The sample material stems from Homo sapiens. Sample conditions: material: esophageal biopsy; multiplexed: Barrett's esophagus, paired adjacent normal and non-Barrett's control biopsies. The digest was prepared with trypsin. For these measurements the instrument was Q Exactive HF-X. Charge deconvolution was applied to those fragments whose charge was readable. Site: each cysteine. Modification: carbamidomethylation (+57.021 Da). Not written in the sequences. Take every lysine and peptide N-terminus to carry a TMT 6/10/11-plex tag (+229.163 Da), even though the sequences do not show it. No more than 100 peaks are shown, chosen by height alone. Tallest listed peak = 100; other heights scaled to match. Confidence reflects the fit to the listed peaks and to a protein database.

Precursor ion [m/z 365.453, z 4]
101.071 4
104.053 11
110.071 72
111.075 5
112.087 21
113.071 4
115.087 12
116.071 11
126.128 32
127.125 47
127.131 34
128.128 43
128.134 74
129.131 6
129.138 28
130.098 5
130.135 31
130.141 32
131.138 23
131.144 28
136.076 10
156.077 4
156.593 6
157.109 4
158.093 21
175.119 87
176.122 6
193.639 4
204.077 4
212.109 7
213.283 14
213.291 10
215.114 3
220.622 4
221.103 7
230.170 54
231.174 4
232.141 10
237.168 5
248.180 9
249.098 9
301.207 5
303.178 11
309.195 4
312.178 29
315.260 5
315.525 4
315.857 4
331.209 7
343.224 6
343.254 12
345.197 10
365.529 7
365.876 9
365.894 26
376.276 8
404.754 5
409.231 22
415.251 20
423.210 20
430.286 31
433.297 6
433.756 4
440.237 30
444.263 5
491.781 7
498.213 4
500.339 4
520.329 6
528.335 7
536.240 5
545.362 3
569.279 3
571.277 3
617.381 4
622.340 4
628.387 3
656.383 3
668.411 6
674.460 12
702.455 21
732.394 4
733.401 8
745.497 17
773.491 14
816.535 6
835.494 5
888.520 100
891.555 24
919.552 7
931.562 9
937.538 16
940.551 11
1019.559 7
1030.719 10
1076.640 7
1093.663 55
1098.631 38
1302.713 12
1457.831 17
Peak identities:
| m/z | ion |
|---|---|
| 175.119 | y1 |
| 312.178 | y2 |
| 156.593 | y2++ |
| 440.237 | y3 |
| 220.622 | y3++ |
| 571.277 | y4 |
| 345.197 | b1 |
| 702.455 | b2 |
| 773.491 | b3 |
| 888.520 | b4 |
| 1019.559 | b5 |
| 157.109 | y1-H2O |
| 158.093 | y1-NH3 |
| 423.210 | y3-NH3 |
| 212.109 | y3-NH3++ |
| 674.460 | a2 |
| 745.497 | a3 |
| 101.071 | Q immonium |
| 104.053 | M immonium |
| 110.071 | H immonium |
| 112.087 | R-NH3 immonium |
| 230.170 | cleaved tag |
| 126.128 | tag reporter |
| 127.125 | tag reporter |
| 127.131 | tag reporter |
| 128.128 | tag reporter |
| 128.134 | tag reporter |
| 129.131 | tag reporter |
| 129.138 | tag reporter |
| 130.135 | tag reporter |
| 130.141 | tag reporter |
| 131.138 | tag reporter |
| 131.144 | tag reporter |
| 111.075 | H immonium M+1 |
| 176.122 | y1 M+1 |
| 231.174 | cleaved tag M+1 |
Hits: {"DKAN[+0.9840]MQHR": "99%"}
PTMs: deamidation on N4
Elemental formula: C55[13C]8H105N17[15N]2O18S
Intensity explained: 61%
Neutral mass: 1457.783 Da
Residues the ladder does not order: none